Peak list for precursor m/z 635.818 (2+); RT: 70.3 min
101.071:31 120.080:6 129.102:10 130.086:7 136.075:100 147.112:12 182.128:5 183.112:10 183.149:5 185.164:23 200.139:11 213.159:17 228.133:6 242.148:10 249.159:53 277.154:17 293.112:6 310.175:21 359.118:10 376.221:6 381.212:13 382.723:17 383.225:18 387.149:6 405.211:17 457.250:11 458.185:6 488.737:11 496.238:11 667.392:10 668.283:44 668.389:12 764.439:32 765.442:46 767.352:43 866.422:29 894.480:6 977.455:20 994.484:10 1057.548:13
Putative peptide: YLQVVGDDAYK
How sure: 99%
Theoretical neutral mass: 1269.6241 Da; Explained intensity: 66%; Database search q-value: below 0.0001; Protein: P2RX4 (MEDL_50704, A0A8S3U425); Residues: 376-386; Organism: Mytilus edulis; Measured neutral mass: 1269.621 Da
Annotated peaks:
101.071 31 imm Q
120.080 6 none
129.102 10 y1-18
130.086 7 y1-17
136.075 100 imm Y
147.112 12 y1
182.128 5 none
183.112 10 none
183.149 5 none
185.164 23 none
200.139 11 internal-QV-28
213.159 17 none
228.133 6 internal-QV
242.148 10 internal-LQ
249.159 53 a2
277.154 17 b2
293.112 6 none
310.175 21 y2
359.118 10 internal-GDDA
376.221 6 none
381.212 13 y3
382.723 17 none
383.225 18 none
387.149 6 internal-VGDD
405.211 17 b3
457.250 11 none
458.185 6 none
488.737 11 y9-18^2+
496.238 11 y4
667.392 10 none
668.283 44 y6
668.389 12 none
764.439 32 none
765.442 46 none
767.352 43 y7
866.422 29 y8
894.480 6 none
977.455 20 y9-17
994.484 10 y9
1057.548 13 none

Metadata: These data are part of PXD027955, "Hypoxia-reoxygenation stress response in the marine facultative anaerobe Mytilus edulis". Sample source (organism): Mytilus edulis. Recorded for this sample: material: digestive gland mitochondria; extract: phosphoprotein enrichment; treatment: normoxic control. Digestion: trypsin. The mass spectrometer used for acquisition was Q Exactive.